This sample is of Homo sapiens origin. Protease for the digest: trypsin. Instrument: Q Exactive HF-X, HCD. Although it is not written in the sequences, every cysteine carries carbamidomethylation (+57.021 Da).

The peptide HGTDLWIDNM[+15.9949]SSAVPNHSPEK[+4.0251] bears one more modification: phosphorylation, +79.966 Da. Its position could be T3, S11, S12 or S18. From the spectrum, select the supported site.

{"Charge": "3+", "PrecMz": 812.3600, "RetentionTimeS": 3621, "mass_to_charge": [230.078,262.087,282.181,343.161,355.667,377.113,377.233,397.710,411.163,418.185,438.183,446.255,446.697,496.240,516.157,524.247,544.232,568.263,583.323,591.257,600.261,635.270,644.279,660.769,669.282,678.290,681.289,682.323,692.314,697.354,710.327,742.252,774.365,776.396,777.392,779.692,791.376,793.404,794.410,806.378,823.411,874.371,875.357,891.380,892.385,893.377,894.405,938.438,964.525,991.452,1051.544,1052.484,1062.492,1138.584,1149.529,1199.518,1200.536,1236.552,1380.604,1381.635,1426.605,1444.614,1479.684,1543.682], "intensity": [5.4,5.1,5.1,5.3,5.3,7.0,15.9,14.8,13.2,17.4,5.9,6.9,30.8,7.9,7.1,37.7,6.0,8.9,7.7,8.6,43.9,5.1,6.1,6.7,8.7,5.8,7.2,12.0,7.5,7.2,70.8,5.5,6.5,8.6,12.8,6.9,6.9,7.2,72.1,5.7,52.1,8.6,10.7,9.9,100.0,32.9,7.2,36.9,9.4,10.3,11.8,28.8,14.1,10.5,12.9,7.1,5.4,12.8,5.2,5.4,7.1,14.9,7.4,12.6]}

The modified site is S18, giving HGTDLWIDNM[+15.9949]SSAVPNHS[+79.9663]PEK[+4.0251]. When tested against y7++ at 446.697, y7 at 892.385 and b13 at 1444.614, the placement at S18 holds and the placement at S12 does not. y7++ at 446.697, y7 at 892.385 and b13 at 1444.614: consistent with S18, not with S11. There is a fit between b6 at 710.327, b7 at 823.411 and y7 at 892.385 and S18, and none between b6 at 710.327, b7 at 823.411 and y7 at 892.385 and T3.

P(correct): 99%
Ion assignments:
- y7, 892.385
- y7-H3PO4, 794.410
- b6, 710.327
- b7, 823.411
- b10++, 600.261
- b5, 524.247
- b8, 938.438
- y7++, 446.697
- b9, 1052.484
- y3, 377.233
- b13, 1444.614
- y7-H3PO4++, 397.710
- y9, 1062.492
- b4, 411.163
- y10, 1149.529
- y11, 1236.552
- b14, 1543.682
- y10-H3PO4, 1051.544
- y7-NH3, 875.357
- y11-H3PO4, 1138.584
- y8, 991.452
- b10-H2O++, 591.257
- y7-H2O, 874.371
- b6-H2O, 692.314
- b14-CH4SO, 1479.684
- y6-H3PO4, 697.354
- y5, 681.289
- internal-PNHS[+79.9663], 516.157
- b10, 1199.518
- b13-H2O, 1426.605
- internal-DNM[+15.9949], 377.113
- y4-H3PO4, 446.255
- y4, 544.232
- y7-NH3++, 438.183
- b12-H2O++, 678.290
- internal-PNHS[+79.9663]PE, 742.252
- internal-DN, 230.078
- internal-IDN, 343.161
- b6++, 355.667
- b11-NH3++, 635.270
- internal-NM[+15.9949], 262.087